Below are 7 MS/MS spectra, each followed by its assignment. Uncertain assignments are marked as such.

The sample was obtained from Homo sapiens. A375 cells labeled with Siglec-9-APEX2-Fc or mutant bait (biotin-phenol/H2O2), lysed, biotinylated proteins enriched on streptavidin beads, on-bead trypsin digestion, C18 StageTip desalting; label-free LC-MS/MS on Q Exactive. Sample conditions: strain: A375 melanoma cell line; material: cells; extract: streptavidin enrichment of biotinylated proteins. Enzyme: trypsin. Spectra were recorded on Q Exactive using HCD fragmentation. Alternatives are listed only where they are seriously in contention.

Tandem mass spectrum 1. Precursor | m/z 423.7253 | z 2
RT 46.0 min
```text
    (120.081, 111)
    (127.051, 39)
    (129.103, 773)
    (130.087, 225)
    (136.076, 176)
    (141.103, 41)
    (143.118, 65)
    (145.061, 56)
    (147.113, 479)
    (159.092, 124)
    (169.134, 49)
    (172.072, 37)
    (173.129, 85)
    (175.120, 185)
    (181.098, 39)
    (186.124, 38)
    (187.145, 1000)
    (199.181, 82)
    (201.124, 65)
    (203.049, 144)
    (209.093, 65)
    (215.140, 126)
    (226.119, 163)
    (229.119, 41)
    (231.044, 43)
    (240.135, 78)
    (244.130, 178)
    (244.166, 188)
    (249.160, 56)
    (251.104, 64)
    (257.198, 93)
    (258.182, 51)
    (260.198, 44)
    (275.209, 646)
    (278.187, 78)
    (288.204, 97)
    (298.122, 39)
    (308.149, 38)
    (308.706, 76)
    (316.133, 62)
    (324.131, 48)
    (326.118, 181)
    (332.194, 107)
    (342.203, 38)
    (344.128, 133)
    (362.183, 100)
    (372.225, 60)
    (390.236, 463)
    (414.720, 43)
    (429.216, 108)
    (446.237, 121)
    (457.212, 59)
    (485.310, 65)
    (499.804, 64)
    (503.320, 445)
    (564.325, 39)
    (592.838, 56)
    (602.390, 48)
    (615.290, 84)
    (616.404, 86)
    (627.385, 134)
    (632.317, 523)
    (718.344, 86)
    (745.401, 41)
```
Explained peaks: {"147.113": "y1", "275.209": "y2", "390.236": "y3", "503.320": "y4", "616.404": "y5", "308.706": "y5²⁺", "231.044": "b2", "344.128": "b3", "457.212": "b4", "129.103": "y1-H2O", "130.087": "y1-NH3", "257.198": "y2-H2O", "258.182": "y2-NH3", "372.225": "y3-H2O", "485.310": "y4-H2O", "326.118": "b3-H2O", "203.049": "a2", "316.133": "a3", "429.216": "a4", "414.720": "parent-H2O²⁺", "342.203": "internal-LID"}
Shortlist: {"C[Pyro-carbamidomethyl]SLIDKK": "fair, 75%"}

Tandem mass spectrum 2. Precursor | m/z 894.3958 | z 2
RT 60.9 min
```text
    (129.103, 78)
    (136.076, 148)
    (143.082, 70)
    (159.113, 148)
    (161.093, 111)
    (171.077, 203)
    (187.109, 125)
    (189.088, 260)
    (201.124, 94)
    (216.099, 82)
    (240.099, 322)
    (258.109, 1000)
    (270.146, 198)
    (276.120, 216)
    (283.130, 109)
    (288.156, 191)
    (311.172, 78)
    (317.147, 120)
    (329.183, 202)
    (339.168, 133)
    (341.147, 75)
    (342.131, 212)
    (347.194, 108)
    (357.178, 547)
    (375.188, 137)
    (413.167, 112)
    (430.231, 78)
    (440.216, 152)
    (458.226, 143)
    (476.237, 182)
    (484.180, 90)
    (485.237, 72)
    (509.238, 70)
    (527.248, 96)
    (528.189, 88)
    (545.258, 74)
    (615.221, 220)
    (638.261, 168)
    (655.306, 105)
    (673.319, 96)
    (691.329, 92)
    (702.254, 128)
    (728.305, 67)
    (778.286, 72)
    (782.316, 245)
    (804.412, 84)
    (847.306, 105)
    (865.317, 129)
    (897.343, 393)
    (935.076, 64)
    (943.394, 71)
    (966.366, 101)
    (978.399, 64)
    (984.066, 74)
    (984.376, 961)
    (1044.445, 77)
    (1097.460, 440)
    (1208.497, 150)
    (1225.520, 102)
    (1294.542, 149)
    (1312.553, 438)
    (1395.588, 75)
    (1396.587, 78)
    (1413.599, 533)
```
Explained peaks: {"283.130": "y2", "638.261": "y5", "782.316": "y7", "897.343": "y8", "984.376": "y9", "1097.460": "y10", "1225.520": "y11", "1312.553": "y12", "1413.599": "y13", "189.088": "b2", "276.120": "b3", "375.188": "b4", "476.237": "b5", "691.329": "b7", "804.412": "b8", "966.366": "y9-H2O", "484.180": "y9-NH3²⁺", "1208.497": "y11-NH3", "1294.542": "y12-H2O", "1395.588": "y13-H2O", "171.077": "b2-H2O", "258.109": "b3-H2O", "357.178": "b4-H2O", "458.226": "b5-H2O", "545.258": "b6-H2O", "673.319": "b7-H2O", "161.093": "a2", "347.194": "a4", "159.113": "internal-SV-CO", "187.109": "internal-SV", "201.124": "internal-VT", "216.099": "internal-SQ", "270.146": "internal-TSV-H2O", "288.156": "internal-TSV", "311.172": "internal-SQI-H2O", "317.147": "internal-TSQ", "329.183": "internal-SQI", "430.231": "internal-TSQI", "136.076": "imm(Y)", "1396.587": "y13-H2O iso1"}
Shortlist: {"STSVTSQISN[Deamidated]GSHMSYT": "firm, 99%"}

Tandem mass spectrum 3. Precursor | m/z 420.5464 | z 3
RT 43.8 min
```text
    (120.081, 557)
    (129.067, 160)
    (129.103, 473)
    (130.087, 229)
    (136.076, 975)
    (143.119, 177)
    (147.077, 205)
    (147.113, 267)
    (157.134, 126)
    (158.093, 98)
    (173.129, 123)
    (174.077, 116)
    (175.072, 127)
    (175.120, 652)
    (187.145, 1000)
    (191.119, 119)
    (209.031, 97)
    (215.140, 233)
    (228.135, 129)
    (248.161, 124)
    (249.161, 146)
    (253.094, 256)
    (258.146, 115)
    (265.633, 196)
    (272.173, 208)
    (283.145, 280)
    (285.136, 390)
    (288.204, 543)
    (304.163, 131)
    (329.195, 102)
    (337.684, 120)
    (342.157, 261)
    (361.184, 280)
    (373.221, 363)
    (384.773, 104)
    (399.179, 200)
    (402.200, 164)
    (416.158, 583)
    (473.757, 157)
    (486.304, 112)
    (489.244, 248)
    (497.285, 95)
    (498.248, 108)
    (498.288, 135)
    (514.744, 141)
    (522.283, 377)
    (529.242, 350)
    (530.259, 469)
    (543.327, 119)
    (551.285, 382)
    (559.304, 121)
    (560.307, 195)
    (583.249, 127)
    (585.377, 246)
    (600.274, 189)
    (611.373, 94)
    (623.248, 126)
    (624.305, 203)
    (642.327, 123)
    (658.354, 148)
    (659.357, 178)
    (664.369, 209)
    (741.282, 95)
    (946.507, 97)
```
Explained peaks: {"175.120": "y1", "304.163": "y2", "361.184": "y3", "489.244": "y4", "253.094": "b2", "416.158": "b3", "529.242": "b4", "642.327": "b5", "158.093": "y1-NH3", "600.274": "y5-NH3", "136.076": "imm(Y)"}
Shortlist: {"DHYILQQGER isolated at M+1": "firm, 99%"}

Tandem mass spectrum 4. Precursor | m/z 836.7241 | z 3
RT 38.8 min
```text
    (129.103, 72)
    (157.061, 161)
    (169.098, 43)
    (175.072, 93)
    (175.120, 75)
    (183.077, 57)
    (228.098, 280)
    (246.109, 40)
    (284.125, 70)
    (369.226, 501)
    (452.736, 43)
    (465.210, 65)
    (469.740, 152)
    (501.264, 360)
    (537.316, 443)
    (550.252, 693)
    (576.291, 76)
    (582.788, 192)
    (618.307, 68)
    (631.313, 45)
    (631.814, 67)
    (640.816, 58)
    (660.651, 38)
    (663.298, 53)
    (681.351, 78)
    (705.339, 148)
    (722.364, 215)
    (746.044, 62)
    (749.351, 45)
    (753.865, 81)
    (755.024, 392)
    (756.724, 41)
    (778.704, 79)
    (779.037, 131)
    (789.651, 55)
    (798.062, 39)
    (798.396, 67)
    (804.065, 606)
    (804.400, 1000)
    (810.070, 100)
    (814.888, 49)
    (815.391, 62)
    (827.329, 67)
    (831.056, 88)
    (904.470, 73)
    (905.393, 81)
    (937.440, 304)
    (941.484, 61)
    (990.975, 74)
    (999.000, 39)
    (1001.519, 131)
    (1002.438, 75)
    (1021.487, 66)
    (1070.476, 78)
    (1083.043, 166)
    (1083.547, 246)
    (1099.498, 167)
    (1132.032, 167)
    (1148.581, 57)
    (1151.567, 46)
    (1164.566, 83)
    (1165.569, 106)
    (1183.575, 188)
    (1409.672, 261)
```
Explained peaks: {"175.120": "y1", "369.226": "y3", "537.316": "y5", "905.393": "y9", "1002.438": "y10", "1099.498": "y11", "550.252": "y11²⁺", "663.298": "y13²⁺", "1132.032": "y22²⁺", "755.024": "y22³⁺", "778.704": "y23³⁺", "175.072": "b2", "246.109": "b3", "1183.575": "b12", "640.816": "b13²⁺", "1409.672": "b14", "705.339": "b14²⁺", "753.865": "b15²⁺", "1070.476": "b22²⁺", "904.470": "y10-H3PO4", "452.736": "y10-H3PO4²⁺", "1001.519": "y11-H3PO4", "501.264": "y11-H3PO4²⁺", "941.484": "y19-H3PO4²⁺", "999.000": "y20-H3PO4²⁺", "1083.043": "y22-H3PO4²⁺", "157.061": "b2-H2O", "228.098": "b3-H2O", "1165.569": "b12-H2O", "631.814": "b13-H2O²⁺", "937.440": "b20-H3PO4²⁺", "1021.487": "b22-H3PO4²⁺", "804.065": "parent-H3PO4³⁺", "831.056": "parent-NH3³⁺", "169.098": "internal-AP", "284.125": "internal-PAD", "779.037": "y23³⁺ iso1", "804.400": "parent-H3PO4³⁺ iso1", "1083.547": "y22-H3PO4²⁺ iso1"}
Shortlist: {"SSAPADSERGPKPEPPGSGS[Phospho]PAPPR": "good, 90%", "SSAPADSERGPKPEPPGS[Phospho]GSPAPPR": "speculative, 5%"}

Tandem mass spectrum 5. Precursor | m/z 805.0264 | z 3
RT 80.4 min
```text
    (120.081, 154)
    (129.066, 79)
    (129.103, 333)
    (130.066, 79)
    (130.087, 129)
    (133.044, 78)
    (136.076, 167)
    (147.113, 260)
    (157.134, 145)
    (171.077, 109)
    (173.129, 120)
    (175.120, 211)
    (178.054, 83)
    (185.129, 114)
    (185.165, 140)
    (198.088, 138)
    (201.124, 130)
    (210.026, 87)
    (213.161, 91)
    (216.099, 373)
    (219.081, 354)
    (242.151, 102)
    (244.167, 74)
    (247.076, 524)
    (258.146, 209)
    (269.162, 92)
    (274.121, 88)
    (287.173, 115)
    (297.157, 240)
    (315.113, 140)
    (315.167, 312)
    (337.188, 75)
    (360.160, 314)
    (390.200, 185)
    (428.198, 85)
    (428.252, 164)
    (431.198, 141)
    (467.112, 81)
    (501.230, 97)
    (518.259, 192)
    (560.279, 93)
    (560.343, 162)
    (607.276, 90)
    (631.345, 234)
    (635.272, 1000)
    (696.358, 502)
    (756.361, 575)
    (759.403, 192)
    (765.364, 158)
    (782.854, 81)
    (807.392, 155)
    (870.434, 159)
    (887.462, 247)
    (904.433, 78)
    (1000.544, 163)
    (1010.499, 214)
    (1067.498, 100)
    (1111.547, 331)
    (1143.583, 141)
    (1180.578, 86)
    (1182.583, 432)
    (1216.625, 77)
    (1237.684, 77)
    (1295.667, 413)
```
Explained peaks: {"147.113": "y1", "390.200": "y3", "518.259": "y4", "631.345": "y5", "759.403": "y6", "887.462": "y7", "1000.544": "y8", "1216.625": "y10", "247.076": "b2", "360.160": "b3", "431.198": "b4", "129.103": "y1-H2O", "130.087": "y1-NH3", "258.146": "y2-H2O", "501.230": "y4-NH3", "870.434": "y7-NH3", "219.081": "a2", "133.044": "imm(C(cam))"}
Shortlist: {"DMLAQC[Carbamidomethyl]ESNM[Oxidation]SELQQLQNEK isolated at M+1": "firm, 98%"}

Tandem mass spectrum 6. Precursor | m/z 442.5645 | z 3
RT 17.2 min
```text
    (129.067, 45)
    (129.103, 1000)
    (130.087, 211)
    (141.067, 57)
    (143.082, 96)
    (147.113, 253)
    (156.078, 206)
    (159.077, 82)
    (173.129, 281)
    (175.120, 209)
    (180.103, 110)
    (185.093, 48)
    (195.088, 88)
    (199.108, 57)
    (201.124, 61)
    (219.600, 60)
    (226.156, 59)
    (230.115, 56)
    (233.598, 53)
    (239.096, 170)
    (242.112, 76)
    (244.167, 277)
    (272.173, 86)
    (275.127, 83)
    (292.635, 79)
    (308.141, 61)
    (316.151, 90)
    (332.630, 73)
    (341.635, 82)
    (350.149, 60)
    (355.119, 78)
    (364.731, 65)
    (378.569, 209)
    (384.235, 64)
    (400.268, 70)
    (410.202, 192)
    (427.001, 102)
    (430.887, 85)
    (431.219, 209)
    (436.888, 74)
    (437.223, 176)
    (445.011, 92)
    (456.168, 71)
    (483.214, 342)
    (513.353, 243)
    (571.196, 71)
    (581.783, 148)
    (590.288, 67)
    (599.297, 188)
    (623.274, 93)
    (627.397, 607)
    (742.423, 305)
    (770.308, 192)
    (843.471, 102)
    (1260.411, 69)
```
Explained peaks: {"147.113": "y1", "244.167": "y2", "400.268": "y3", "513.353": "y4", "627.397": "y5", "742.423": "y6", "843.471": "y7", "599.297": "y10²⁺", "483.214": "b4", "242.112": "b4²⁺", "292.635": "b5²⁺", "350.149": "b6²⁺", "590.288": "b10²⁺", "129.103": "y1-H2O", "130.087": "y1-NH3", "226.156": "y2-H2O", "233.598": "b4-NH3²⁺", "341.635": "b6-NH3²⁺", "436.888": "parent-NH3³⁺", "195.088": "internal-GH", "355.119": "internal-C[Carbamidomethyl]GH", "384.235": "internal-NLR", "456.168": "internal-C[Carbamidomethyl]GHT"}
Shortlist: {"KC[Carbamidomethyl]GHTN[Deamidated]NLRPK": "firm, 99%"}

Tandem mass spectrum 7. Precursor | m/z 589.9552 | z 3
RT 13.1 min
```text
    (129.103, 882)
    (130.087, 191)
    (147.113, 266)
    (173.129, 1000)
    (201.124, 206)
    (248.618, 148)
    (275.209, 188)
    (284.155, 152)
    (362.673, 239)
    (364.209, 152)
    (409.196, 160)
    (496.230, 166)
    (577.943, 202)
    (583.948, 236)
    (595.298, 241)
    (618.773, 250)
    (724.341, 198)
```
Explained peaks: {"147.113": "y1", "275.209": "y2", "364.209": "y6²⁺", "409.196": "b3", "496.230": "b4", "248.618": "b4²⁺", "595.298": "b5", "724.341": "b6", "362.673": "b6²⁺", "129.103": "y1-H2O", "130.087": "y1-NH3", "583.948": "parent-NH3³⁺"}
Shortlist: {"RHDSVENSDSHVEKK isolated at M+1": "firm, 99%"}